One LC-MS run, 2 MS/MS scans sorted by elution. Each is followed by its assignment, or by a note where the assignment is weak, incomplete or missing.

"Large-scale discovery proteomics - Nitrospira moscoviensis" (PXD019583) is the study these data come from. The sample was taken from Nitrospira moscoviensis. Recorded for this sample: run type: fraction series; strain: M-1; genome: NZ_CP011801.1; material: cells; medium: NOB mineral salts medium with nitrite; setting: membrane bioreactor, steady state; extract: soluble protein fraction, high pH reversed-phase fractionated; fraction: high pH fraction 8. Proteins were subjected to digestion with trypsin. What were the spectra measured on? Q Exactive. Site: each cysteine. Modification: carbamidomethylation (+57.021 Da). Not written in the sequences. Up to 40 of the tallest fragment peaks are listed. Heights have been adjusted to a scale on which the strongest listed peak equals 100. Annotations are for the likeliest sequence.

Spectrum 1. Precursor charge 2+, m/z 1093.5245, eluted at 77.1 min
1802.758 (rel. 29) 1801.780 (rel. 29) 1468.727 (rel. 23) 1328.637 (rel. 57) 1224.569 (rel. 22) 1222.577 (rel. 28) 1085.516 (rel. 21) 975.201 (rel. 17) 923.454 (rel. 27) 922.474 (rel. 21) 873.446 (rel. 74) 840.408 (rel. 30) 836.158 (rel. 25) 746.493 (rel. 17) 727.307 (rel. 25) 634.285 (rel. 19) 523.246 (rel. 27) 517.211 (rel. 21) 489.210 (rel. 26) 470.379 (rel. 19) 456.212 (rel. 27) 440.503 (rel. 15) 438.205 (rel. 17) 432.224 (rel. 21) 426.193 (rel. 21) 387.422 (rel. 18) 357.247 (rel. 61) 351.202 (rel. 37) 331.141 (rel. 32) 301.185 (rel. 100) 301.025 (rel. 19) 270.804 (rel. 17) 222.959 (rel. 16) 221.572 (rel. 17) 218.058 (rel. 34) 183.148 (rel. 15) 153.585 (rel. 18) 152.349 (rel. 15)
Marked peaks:
218.058: b(2)
301.185: y(3)
331.141: b(3)
432.224: y(4)
489.210: a(5)
517.211: b(5)
727.307: b(7)-H2O
873.446: y(9)
1085.516: y(11)-NH3
1328.637: y(13)
Candidates, best first:
#1 CGLGEIN[+0.9840]LPETQPGSSIMPGK (0.75)
#2 CGLGEINLPETQPGSSIMPGK picked at isotope +1 (0.10)
Either deamidation, or the instrument picked a heavier isotope.
Protein match: Fumarate hydratase class II (fumC, A0A0K2GC26)
Residues: 318-338

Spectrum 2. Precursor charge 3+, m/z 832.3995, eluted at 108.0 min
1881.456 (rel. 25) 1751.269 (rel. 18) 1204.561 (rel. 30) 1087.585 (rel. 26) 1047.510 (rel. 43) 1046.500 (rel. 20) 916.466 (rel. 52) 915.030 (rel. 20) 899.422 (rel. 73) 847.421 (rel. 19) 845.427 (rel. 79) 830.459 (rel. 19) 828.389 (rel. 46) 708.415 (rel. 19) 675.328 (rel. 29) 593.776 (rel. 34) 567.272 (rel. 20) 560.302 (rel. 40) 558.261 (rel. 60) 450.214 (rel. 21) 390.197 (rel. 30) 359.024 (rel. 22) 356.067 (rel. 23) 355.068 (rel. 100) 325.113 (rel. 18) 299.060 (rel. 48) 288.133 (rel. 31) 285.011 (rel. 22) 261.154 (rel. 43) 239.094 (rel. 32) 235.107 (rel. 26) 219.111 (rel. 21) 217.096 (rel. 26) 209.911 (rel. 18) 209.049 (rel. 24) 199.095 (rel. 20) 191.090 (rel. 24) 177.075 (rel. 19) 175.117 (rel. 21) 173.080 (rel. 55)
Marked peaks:
261.154: y(2)
390.197: y(3)
560.302: y(5)
675.328: y(6)
828.389: b(8)
845.427: y(8)
899.422: b(9)
916.466: y(9)
1046.500: b(10)
1047.510: y(10)
1204.561: b(12)
Candidates, best first:
#1 DPGANPYLAFSAMLMAGLDGIENK (0.90)
Molecular formula: C110H171N27O35S2
Theoretical neutral mass: 2494.1872 Da
Protein match: Glutamine synthetase (glnA, A0A0K2G9R8)
Residues: 362-385
Peptide ends: one end was not made by the enzyme